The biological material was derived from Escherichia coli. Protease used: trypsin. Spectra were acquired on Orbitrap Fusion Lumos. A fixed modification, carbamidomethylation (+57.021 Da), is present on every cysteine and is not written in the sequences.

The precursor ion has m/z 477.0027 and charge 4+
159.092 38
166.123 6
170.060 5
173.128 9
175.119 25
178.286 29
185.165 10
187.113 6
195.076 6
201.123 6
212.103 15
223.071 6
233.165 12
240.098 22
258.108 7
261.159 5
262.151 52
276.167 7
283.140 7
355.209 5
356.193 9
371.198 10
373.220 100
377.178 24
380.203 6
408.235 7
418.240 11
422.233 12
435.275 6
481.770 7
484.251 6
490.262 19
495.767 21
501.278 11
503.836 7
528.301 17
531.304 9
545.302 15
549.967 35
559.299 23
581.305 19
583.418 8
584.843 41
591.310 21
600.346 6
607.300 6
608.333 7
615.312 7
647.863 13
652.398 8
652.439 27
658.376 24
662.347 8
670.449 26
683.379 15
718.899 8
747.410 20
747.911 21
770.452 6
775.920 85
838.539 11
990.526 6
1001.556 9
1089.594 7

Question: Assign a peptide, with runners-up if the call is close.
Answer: EQPGGAAHRPVFVWPTR (0.99)

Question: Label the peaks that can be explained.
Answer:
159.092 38 Imm-W
166.123 6 unknown
170.060 5 unknown
173.128 9 unknown
175.119 25 y1
178.286 29 unknown
185.165 10 unknown
187.113 6 y3++
195.076 6 unknown
201.123 6 unknown
212.103 15 PGG internal
223.071 6 unknown
233.165 12 unknown
240.098 22 b2-H2O
258.108 7 b2
261.159 5 unknown
262.151 52 unknown
276.167 7 y2
283.140 7 QPG internal
355.209 5 y3-H2O
356.193 9 y3-NH3
371.198 10 unknown
373.220 100 y3
377.178 24 unknown
380.203 6 unknown
408.235 7 unknown
418.240 11 unknown
422.233 12 unknown
435.275 6 unknown
481.770 7 unknown
484.251 6 unknown
490.262 19 unknown
495.767 21 unknown
501.278 11 y8++
503.836 7 unknown
528.301 17 unknown
531.304 9 unknown
545.302 15 unknown
549.967 35 y15+++
559.299 23 y4
581.305 19 unknown
583.418 8 unknown
584.843 41 unknown
591.310 21 unknown
600.346 6 unknown
607.300 6 unknown
608.333 7 unknown
615.312 7 b12-H2O++
647.863 13 y10++
652.398 8 unknown
652.439 27 unknown
658.376 24 unknown
662.347 8 unknown
670.449 26 unknown
683.379 15 y11++
718.899 8 y12++
747.410 20 y13++
747.911 21 y13++ isotope
770.452 6 unknown
775.920 85 y14++
838.539 11 unknown
990.526 6 unknown
1001.556 9 y8
1089.594 7 unknown